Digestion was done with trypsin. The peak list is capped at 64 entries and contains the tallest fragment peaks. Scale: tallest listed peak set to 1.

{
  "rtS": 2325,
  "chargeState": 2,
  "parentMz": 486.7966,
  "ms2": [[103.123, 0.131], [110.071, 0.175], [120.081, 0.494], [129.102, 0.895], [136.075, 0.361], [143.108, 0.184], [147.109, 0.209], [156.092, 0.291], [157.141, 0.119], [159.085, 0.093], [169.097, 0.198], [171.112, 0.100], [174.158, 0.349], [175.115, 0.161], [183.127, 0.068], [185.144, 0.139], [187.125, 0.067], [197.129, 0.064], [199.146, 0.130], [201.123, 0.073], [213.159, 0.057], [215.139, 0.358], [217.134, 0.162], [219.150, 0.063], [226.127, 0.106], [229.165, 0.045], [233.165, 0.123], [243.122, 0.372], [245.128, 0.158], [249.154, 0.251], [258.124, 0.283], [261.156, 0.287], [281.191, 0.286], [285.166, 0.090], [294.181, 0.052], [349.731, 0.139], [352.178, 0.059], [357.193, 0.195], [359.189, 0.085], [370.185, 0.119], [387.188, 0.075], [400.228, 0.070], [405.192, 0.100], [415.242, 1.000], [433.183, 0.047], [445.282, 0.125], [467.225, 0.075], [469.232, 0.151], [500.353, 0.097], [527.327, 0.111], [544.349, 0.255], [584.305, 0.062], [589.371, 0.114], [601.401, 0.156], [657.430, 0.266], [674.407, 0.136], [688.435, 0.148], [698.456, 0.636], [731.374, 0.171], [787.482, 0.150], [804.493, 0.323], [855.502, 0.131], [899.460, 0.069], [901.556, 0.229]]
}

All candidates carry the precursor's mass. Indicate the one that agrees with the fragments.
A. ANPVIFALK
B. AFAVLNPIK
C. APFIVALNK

APFIVALNK, listed as C. Number of matched b and y ions: 1 for A, 1 for B and 7 for C.

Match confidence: confident
Ion assignments: F immonium (120.081), y1-H2O (129.102), b2 (169.097), y2 (261.156), y4 (445.282), y5-NH3 (527.327), y5 (544.349), y6 (657.430), y7-NH3 (787.482), y7 (804.493), y8 (901.556)